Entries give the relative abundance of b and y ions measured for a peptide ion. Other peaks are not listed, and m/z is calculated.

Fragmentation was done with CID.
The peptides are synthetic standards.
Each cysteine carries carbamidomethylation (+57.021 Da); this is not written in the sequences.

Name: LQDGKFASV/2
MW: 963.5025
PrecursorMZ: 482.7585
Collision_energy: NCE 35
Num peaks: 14
205.118 60 y2
242.150 360 b2
357.177 100 b3
414.198 10 b4
423.224 70 y4
424.219 160 b8^2
426.217 120 y8^2
542.293 30 b5
608.340 130 y6
689.362 50 b6
723.367 999 y7
760.399 100 b7
847.431 50 b8
851.426 20 y8

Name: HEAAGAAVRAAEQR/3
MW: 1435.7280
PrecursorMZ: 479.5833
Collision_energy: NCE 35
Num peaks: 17
175.119 10 y1
267.109 130 b2
303.178 200 y2
304.643 20 b7^2
338.146 10 b3
409.183 10 b4
432.220 20 y3
467.746 90 b10^2
503.257 30 y4
514.783 60 y10^2
550.302 100 y11^2
567.786 320 b12^2
574.294 20 y5
585.821 999 y12^2
608.279 10 b7
631.815 20 b13^2
650.342 749 y13^2

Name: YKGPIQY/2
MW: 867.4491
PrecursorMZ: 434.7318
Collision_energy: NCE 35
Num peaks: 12
182.081 569 y1
292.166 619 b2
310.140 250 y2
344.195 280 b6^2
349.187 30 b3
353.200 20 y6^2
423.224 30 y3
520.277 30 y4
559.324 350 b5
577.298 729 y5
687.382 999 b6
705.393 50 y6

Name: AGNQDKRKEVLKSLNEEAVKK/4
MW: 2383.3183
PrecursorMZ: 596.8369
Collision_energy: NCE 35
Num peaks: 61
243.109 20 b3
257.468 30 b7^3
275.208 30 y2
300.167 10 b8^3
310.847 10 y8^3
343.181 20 b9^3
371.167 10 b4
374.276 20 y3
382.556 20 y10^3
385.699 20 b7^2
409.224 20 y7^2
413.898 10 b11^3
445.313 70 y4
449.746 80 b8^2
456.597 20 b12^3
465.766 20 y8^2
485.607 10 b13^3
486.194 240 b5
496.287 30 y13^3
509.282 70 y9^2
514.268 100 b9^2
523.302 120 b14^3
538.986 40 y14^3
561.316 90 b15^3
563.802 250 b10^2
573.330 50 y10^2
574.356 240 y5
591.019 10 y15^3
604.331 40 b16^3
614.289 30 b6
620.344 120 b11^2
629.872 70 y11^2
633.718 999 y16^3
647.345 120 b17^3
671.024 330 b18^3
672.060 90 y17^3
679.406 50 y12^2
684.391 210 b12^2
703.398 110 y6
704.047 140 b19^3
714.746 70 y18^3
727.907 80 b13^2
743.927 70 y13^2
746.745 529 b20^3
752.760 669 y19^3
770.390 60 b7
771.768 70 y20^3
784.449 110 b14^2
807.975 40 y14^2
817.441 130 y7
841.471 70 b15^2
886.025 10 y15^2
898.485 20 b8
905.992 50 b16^2
930.525 30 y8
950.073 10 y16^2
970.513 60 b17^2
1006.032 260 b18^2
1007.586 80 y17^2
1017.557 30 y9
1055.566 819 b19^2

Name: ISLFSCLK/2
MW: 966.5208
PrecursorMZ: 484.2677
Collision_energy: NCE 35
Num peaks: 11
201.123 270 b2
314.207 50 b3
384.210 180 y6^2
420.228 50 y3
427.726 10 y7^2
461.276 80 b4
507.260 310 y4
654.328 669 y5
767.412 999 y6
821.423 30 b7
854.444 330 y7

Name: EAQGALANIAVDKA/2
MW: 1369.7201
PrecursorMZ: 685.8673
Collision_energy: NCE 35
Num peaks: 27
218.150 42 y2
329.146 62 b3
333.177 250 y3
386.167 62 b4
401.227 21 y8^2
432.245 281 y4
457.204 177 b5
457.769 104 y9^2
493.287 21 y10^2
503.282 375 y5
521.798 73 y11^2
570.288 572 b6
585.828 531 y12^2
616.366 135 y6
621.346 135 y13^2
641.325 999 b7
730.409 520 y7
755.368 104 b8
801.446 770 y8
868.452 239 b9
914.531 635 y9
939.489 302 b10
985.568 156 y10
1038.558 531 b11
1042.589 385 y11
1153.585 219 b12
1170.648 10 y12

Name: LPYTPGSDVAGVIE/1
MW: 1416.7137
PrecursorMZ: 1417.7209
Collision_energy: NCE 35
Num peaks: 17
475.255 20 b4
587.340 10 y6
629.329 10 b6
702.367 40 y7
716.361 20 b7
789.399 20 y8
831.388 180 b8
846.420 10 y9
930.457 150 b9
943.473 949 y10
1001.494 190 b10
1044.521 460 y11
1058.515 90 b11
1157.584 999 b12
1207.584 50 y12
1270.668 809 b13
1304.637 110 y13

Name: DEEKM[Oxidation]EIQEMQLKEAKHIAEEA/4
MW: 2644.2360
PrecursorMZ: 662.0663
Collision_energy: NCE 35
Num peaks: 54
219.098 10 y2
245.077 50 b2
348.140 10 y3
374.119 30 b3
389.650 40 b6^2
419.177 20 y4
434.730 20 y8^2
446.192 40 b7^2
456.249 10 y12^3
499.251 20 y9^2
499.929 30 y13^3
502.214 50 b4
510.221 40 b8^2
532.261 20 y5
542.943 20 y14^3
550.257 20 b13^3
563.299 30 y10^2
574.742 80 b9^2
585.630 80 y15^3
593.271 30 b14^3
616.950 50 b15^3
619.841 70 y11^2
623.324 140 y16^3
640.263 859 b10^2
649.250 100 b5
669.320 30 y6
683.870 40 y12^2
704.292 50 b11^2
705.335 50 b17^3
715.350 60 y18^3
743.029 180 b18^3
749.390 110 y13^2
758.049 90 y19^3
760.834 90 b12^2
766.708 220 b19^3
778.292 190 b6
797.415 40 y7
801.063 250 y20^3
809.723 450 b20^3
813.911 150 y14^2
824.881 80 b13^2
844.077 80 y21^3
852.737 999 b21^3
868.452 80 y8
877.941 240 y15^2
889.403 90 b14^2
891.376 80 b7
924.921 20 b15^2
934.483 20 y16^2
988.969 10 b16^2
997.495 10 y9
999.004 10 y17^2
1019.435 20 b8
1072.522 10 y18^2

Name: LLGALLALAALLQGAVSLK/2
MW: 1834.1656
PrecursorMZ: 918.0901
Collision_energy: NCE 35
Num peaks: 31
347.229 699 y3
355.234 10 b4
446.297 340 y4
468.318 40 b5
517.334 200 y5
574.356 999 y6
581.402 70 b6
652.439 210 b7
684.435 60 y14^2
702.414 789 y7
765.523 250 b8
776.495 10 y16^2
805.006 20 y17^2
815.499 819 y8
836.560 430 b9
907.598 480 b10
928.583 430 y9
999.620 679 y10
1020.682 879 b11
1070.657 460 y11
1133.766 899 b12
1183.741 190 y12
1254.778 170 y13
1261.824 460 b13
1318.846 220 b14
1367.862 70 y14
1389.883 350 b15
1480.946 10 y15
1488.951 829 b16
1575.983 90 b17
1689.067 10 b18

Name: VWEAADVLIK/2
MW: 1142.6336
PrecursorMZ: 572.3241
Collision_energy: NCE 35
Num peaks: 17
260.197 20 y2
286.155 470 b2
373.281 40 y3
415.198 140 b3
472.349 50 y4
486.235 80 b4
522.790 150 y9^2
557.272 60 b5
587.376 70 y5
658.413 170 y6
672.299 20 b6
729.451 330 y7
771.367 20 b7
858.493 999 y8
884.451 50 b8
997.535 70 b9
1044.572 20 y9

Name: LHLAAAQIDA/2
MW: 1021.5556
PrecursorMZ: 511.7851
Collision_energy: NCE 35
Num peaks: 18
205.082 190 y2
251.150 20 b2
318.166 120 y3
353.206 100 b7^2
364.234 20 b3
409.748 210 b8^2
435.271 50 b4
446.225 110 y4
455.243 20 y9^2
467.261 999 b9^2
506.309 40 b5
517.262 10 y5
577.346 190 b6
588.299 30 y6
705.404 480 b7
772.420 10 y8
818.488 519 b8
933.515 20 b9

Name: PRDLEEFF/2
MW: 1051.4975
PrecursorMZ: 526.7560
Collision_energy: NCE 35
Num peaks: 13
166.086 270 y1
254.161 30 b2
306.161 60 b5^2
313.155 460 y2
369.188 40 b3
370.682 160 b6^2
442.197 50 y3
444.217 959 b7^2
482.272 110 b4
571.240 20 y4
611.315 290 b5
740.357 999 b6
887.426 959 b7